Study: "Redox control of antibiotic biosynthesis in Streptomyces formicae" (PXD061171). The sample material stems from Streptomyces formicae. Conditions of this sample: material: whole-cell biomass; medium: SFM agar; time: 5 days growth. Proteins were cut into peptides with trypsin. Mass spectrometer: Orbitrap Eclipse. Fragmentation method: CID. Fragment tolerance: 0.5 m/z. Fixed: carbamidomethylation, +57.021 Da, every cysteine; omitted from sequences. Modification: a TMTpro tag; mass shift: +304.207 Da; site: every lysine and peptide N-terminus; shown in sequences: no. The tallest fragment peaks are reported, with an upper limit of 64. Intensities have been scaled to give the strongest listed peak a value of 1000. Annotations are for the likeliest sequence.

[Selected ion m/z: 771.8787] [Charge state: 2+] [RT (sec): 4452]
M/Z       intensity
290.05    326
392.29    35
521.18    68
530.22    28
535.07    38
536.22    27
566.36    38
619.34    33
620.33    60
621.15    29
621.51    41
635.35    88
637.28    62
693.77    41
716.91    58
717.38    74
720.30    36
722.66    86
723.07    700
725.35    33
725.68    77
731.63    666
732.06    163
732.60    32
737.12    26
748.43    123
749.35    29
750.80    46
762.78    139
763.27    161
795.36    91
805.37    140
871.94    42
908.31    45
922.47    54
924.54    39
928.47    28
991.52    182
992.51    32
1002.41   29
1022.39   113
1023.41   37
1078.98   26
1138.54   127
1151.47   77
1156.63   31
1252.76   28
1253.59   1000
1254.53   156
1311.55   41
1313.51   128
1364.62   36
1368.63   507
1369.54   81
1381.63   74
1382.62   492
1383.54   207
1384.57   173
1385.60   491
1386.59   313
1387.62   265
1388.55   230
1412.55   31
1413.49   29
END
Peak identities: 290.05 = y2 +DR, 795.36 = y6, 1022.39 = y8 +NL, 1151.47 = y9 +E, 392.29 = b1 +S, 521.18 = b2 +E, 635.35 = b3 +N, 748.43 = b4 +L, 805.37 = b5 +G, 991.52 = b6 +W, 1138.54 = b7 +F, 1253.59 = b8 +D, 1368.63 = b9 +D, 720.30 = y5-18, 762.78 = precursor-18(2+), 749.35 = b4+i, 992.51 = b6+i, 1023.41 = y8+i, 1254.53 = b8+i, 1369.54 = b9+i
Peptide matches:
1) SENLGWFDDR | very high
Modifications: only the fixed ones
Mass error: -0.4 ppm
Share of listed intensity explained: 39%
Protein: tRNA-dependent lipid II--amino acid ligase (KY5_4039, A0A291QC39)
Species: Streptomyces formicae
Precursor neutral mass: 1541.743 Da
Order taken from the database: none